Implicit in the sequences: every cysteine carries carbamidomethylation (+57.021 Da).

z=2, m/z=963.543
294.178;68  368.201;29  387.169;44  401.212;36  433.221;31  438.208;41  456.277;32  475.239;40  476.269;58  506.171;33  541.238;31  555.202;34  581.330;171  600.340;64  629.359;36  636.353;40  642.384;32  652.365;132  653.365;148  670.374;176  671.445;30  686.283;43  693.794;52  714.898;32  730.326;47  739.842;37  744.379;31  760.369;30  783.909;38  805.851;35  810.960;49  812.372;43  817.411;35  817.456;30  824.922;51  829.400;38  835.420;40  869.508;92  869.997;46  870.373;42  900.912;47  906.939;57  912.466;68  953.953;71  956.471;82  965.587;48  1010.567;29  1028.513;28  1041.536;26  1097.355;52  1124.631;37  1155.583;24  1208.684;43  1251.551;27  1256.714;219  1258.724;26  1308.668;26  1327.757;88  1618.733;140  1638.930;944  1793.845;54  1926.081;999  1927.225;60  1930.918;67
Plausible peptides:
1. TSVPLTAPQK(+86.04)VELTVEK 80%
2. something unlisted 20%
Fragment assignments: 476.269 y4+, 817.456 y7+, 1256.714 y10+, 1327.757 y11+, 714.898 y12++, 1638.930 y14+, 869.508 y15++, 670.374 b7+, 1208.684 b11+, 810.960 y14-H2O++, 581.330 b6-H2O+, 652.365 b7-H2O+, 642.384 a7+, 1926.081 precursor+

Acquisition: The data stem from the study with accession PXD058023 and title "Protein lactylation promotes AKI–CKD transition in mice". The sample derives from Mus musculus. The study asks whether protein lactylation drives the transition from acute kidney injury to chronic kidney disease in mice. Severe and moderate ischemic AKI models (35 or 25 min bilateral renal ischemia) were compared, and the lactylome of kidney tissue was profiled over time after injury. Recorded for this sample: material: kidney. The digest was prepared with trypsin. Instrument of acquisition: timsTOF Pro. The peak lists were processed by MaxQuant, which moves fragments of known charge to their 1+ m/z.